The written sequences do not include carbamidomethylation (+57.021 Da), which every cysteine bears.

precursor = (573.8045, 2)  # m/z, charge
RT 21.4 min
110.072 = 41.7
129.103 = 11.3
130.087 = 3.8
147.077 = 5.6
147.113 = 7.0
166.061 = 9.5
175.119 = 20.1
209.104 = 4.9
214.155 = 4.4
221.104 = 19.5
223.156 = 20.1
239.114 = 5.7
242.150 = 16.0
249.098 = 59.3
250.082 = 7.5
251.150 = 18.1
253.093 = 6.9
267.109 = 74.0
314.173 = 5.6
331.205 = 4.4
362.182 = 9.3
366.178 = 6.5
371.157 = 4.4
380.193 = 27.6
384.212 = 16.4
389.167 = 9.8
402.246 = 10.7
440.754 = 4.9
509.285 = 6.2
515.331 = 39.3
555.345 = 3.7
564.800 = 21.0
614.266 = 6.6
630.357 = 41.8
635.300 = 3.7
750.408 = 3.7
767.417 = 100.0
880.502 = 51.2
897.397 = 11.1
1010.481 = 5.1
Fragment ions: 767.417 (y7), 267.109 (b2), 249.098 (b2-H2O), 880.502 (y8), 630.357 (y6), 110.072 (imm(H)), 515.331 (y5), 380.193 (b3), 564.800 (parent-H2O++), 223.156 (internal-HI-CO), 175.119 (y1), 251.150 (internal-HI), 384.212 (y7++), 242.150 (internal-IAG), 402.246 (y4), 362.182 (b3-H2O), 253.093 (internal-HD), 614.266 (b5-H2O), 366.178 (internal-IHD), 509.285 (y9++), 239.114 (a2), 440.754 (y8++)
Top candidate: EHIHDIAGVR (very high, 99%)
Modifications: none
Formula: C49H79N17O15
Monoisotopic mass: 1145.5942 Da
Precursor mass error: +0.3 ppm
Matched intensity: 83%
Bonds covered: 7 of 9
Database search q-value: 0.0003
Measured neutral mass: 1145.594 Da

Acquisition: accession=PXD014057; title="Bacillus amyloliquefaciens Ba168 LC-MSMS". Sample: Bacillus amyloliquefaciens. Conditions of this sample: strain: Ba168 (CGMCC 6462); material: culture supernatant proteins; medium: inorganic nitrogen medium (glucose, ammonium sulfate); time: 72 h; extract: ammonium sulfate precipitate, tryptic digest. The protease here was trypsin. Acquisition instrument: Q Exactive.